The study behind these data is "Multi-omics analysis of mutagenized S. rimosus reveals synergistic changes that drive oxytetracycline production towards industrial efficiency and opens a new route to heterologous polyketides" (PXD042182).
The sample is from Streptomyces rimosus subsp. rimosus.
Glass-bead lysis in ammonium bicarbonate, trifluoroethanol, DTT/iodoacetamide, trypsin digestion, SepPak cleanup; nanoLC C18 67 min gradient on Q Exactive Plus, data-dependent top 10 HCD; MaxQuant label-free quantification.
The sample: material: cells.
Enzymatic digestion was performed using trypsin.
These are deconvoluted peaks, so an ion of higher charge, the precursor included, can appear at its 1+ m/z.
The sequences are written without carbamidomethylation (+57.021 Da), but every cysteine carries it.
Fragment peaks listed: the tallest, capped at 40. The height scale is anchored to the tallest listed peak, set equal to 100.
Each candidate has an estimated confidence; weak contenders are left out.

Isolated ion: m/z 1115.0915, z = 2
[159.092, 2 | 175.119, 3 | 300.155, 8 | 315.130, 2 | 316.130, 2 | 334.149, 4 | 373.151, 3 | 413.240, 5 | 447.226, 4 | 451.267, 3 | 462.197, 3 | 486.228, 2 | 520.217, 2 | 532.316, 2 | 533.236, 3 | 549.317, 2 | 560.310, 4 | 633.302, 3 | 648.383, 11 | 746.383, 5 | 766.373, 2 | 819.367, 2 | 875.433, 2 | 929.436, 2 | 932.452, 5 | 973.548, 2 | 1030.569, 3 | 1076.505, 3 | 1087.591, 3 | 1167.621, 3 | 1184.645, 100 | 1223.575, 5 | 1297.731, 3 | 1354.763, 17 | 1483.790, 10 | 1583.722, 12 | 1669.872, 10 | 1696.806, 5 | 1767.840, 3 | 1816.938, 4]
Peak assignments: 175.119 y(1) +R; 549.317 y(5); 648.383 y(6) +V; 973.548 y(9) +PLD; 1030.569 y(10) +G; 1087.591 y(11) +G; 1184.645 y(12) +P; 1297.731 y(13) +I; 1483.790 y(15) +EG; 1669.872 y(16) +W; 1816.938 y(17) +F; 300.155 b(3) +ADI; 413.240 b(4) +L; 560.310 b(5) +F; 746.383 b(6) +W; 875.433 b(7) +E; 932.452 b(8) +G; 1167.621 y(12)-NH3; 532.316 a(5); 316.130 internal WE; 373.151 internal WEG; 520.217 internal FWEG; 159.092 immonium W
Peptide call: ADILFWEGIPGGPLDVFAGVR (0.99)
Chemical formula: C106H157N25O28
Theoretical neutral mass: 2228.1630 Da
Matched intensity: 73%
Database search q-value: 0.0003
Organism: Streptomyces rimosus
Observed mass: 2228.168 Da
Residues the ladder does not order: A1-I3, P13-D15, F17-V20